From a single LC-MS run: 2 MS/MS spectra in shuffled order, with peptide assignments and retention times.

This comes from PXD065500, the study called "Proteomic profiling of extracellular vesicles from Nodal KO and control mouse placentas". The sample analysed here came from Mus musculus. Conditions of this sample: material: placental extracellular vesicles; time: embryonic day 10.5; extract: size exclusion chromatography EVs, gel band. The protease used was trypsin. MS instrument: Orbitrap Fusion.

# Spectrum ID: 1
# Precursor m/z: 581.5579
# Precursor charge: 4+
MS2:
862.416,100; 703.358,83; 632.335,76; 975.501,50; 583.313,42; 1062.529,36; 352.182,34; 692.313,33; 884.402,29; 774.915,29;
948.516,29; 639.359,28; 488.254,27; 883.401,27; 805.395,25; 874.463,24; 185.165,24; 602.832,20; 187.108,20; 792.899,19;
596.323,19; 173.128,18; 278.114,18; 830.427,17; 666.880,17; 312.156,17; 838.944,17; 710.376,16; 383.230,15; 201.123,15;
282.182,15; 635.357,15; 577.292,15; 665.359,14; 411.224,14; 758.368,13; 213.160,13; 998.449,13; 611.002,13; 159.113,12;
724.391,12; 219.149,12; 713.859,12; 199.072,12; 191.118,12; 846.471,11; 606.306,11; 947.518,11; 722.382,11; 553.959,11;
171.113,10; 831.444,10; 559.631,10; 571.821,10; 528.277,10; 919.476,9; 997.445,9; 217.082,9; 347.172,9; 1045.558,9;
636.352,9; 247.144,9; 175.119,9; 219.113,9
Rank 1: ESLVFAQTDKPIYKPGQM[+15.9949]VR (very strong)
Matched peaks: y_1 = 175.119; b_2-H2O = 199.072; b_2 = 217.082; b_3-H2O = 312.156; int(FAQ) = 347.172; y_6++ = 352.182; b_4-H2O = 411.224; y_14+++ = 559.631; y_15+++ = 583.313; y_10++ = 602.832; y_5 = 606.306; y_16+++ = 632.335; y_6-CH4SO = 639.359; b_12++ = 665.359; y_11++ = 666.880; y_6 = 703.358; y_12++ = 724.391; b_7-NH3 = 758.368; y_13++ = 774.915; y_14-NH3++ = 830.427; y_7 = 831.444; y_14++ = 838.944; y_15++ = 874.463; y_18-NH3++ = 1045.558
tR = 53.1 min

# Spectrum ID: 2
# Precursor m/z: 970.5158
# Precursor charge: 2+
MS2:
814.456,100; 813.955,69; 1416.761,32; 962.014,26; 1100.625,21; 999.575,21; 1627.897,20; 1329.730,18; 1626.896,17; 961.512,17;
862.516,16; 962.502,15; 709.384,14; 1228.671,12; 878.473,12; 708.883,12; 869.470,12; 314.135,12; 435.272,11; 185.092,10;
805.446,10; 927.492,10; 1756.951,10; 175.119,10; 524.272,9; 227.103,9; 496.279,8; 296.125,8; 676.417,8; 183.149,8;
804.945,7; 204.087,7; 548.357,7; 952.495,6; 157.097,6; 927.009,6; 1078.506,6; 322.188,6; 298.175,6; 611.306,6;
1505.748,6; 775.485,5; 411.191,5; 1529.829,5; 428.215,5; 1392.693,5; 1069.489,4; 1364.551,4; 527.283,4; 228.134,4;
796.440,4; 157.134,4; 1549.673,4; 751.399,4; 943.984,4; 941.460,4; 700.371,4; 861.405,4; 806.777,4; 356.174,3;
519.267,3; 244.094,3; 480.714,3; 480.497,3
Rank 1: SPEPISTQTHSVQILFR (very strong)
Matched peaks: a_2 = 157.097; y_1 = 175.119; b_2 = 185.092; int(PE) = 227.103; int(VQ) = 228.134; b_3-H2O = 296.125; int(PIS) = 298.175; b_3 = 314.135; y_2 = 322.188; b_4 = 411.191; y_3 = 435.272; a_5 = 496.279; b_5 = 524.272; int(PISTQ) = 527.283; y_4 = 548.357; b_6 = 611.306; y_5 = 676.417; y_12-NH3++ = 700.371; y_12++ = 708.883; y_12++ isotope = 709.384; y_6 = 775.485; y_14-H2O++ = 804.945; y_14-NH3++ = 805.446; y_14++ = 813.955; y_14++ isotope = 814.456; y_7 = 862.516; y_15-H2O++ = 869.470; y_15++ = 878.473; y_16++ = 927.009; b_9 = 941.460; p-H2O++ = 961.512; p-NH3++ = 962.014; p-NH3++ isotope = 962.502; y_8 = 999.575; b_10 = 1078.506; y_9 = 1100.625; y_10 = 1228.671; y_11 = 1329.730; b_13 = 1392.693; y_12 = 1416.761; b_14 = 1505.748; y_13 = 1529.829; y_14 = 1626.896; y_14 isotope = 1627.897
tR = 70.0 min